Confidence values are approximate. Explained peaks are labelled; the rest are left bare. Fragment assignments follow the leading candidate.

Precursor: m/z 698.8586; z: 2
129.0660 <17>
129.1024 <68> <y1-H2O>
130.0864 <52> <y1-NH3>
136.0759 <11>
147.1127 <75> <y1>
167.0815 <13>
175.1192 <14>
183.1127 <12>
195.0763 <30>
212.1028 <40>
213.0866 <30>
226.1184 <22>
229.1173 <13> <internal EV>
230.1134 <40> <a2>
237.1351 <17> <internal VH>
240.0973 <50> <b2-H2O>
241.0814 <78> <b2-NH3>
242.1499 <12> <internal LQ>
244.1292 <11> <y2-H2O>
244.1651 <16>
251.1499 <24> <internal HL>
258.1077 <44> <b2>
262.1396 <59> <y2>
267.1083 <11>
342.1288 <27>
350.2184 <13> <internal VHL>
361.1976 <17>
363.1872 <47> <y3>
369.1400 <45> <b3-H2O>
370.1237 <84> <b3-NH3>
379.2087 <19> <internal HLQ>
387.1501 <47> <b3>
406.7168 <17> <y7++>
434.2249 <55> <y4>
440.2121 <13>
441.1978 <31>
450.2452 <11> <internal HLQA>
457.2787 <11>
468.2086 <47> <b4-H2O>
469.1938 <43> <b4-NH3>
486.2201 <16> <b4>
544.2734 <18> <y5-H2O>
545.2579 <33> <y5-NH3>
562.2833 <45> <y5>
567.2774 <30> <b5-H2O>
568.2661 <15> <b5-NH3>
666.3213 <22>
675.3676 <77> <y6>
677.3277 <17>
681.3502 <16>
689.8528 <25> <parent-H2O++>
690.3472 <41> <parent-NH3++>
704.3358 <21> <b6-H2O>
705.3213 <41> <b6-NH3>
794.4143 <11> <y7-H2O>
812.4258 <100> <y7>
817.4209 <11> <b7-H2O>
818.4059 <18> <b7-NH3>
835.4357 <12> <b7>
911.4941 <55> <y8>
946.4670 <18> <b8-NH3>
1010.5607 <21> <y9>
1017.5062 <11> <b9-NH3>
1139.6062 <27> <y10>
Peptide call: QEEVVHLQATDK, confident
Precursor error: +2.3 ppm
Share of listed intensity explained: 81%
Bonds covered: 10 of 11
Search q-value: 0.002
Order not fixed by the main ion series: Q1-E2

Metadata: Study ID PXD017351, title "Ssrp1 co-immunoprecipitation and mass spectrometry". Taxon: Mus musculus. The sample: strain: E14 embryonic stem cells; material: cells; treatment: control: 3HA tag only (empty pCAG-3HA); extract: anti-HA immunoprecipitation. The peptides come from proteins digested with trypsin. MS instrument: Q Exactive | fragmentation: HCD.